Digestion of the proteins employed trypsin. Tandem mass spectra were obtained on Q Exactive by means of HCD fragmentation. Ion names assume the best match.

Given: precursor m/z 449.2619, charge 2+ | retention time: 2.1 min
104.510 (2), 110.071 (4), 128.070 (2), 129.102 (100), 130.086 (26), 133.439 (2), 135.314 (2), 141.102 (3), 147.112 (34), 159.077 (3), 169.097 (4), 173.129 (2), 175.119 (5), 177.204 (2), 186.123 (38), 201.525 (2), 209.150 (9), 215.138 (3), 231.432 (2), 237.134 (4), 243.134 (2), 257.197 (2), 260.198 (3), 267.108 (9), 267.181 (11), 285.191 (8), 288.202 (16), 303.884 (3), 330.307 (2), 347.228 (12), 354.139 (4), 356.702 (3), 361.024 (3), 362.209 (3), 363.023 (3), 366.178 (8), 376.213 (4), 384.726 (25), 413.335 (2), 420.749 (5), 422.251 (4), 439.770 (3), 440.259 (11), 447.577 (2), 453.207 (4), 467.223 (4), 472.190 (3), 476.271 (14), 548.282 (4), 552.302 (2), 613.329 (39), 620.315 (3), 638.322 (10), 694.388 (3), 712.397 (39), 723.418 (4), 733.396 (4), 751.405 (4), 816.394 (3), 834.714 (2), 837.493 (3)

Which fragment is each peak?
y1 +K at 147.112, y2 +I at 260.198, y3 +S at 347.228, y4 +E at 476.271, y5 +H at 613.329, y6 +V at 712.397, y6^2 at 356.702, y7^2 +K at 420.749, b2 +GK at 186.123, b3 +V at 285.191, b4 +H at 422.251, b6 +ES at 638.322, b7 +I at 751.405, y1-H2O at 129.102, y1-NH3 at 130.086, y6-H2O at 694.388, b2-NH3 at 169.097, b3-H2O at 267.181, b6-H2O at 620.315, b7-H2O at 733.396, a3 at 257.197, a7 at 723.418, prec-H2O^2 at 440.259, internal VH at 237.134, internal HE at 267.108, internal HES at 354.139, internal VHE at 366.178, internal VHES at 453.207, internal HESI at 467.223, imm(H) at 110.071

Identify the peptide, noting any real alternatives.
GKVHESIK [confident]

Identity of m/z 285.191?
The m/z 285.191 peak is b3, meaning the first 3 residues (GKV), charge 1+.

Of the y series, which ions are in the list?
y1, y2, y3, y4, y5, y6 and y7.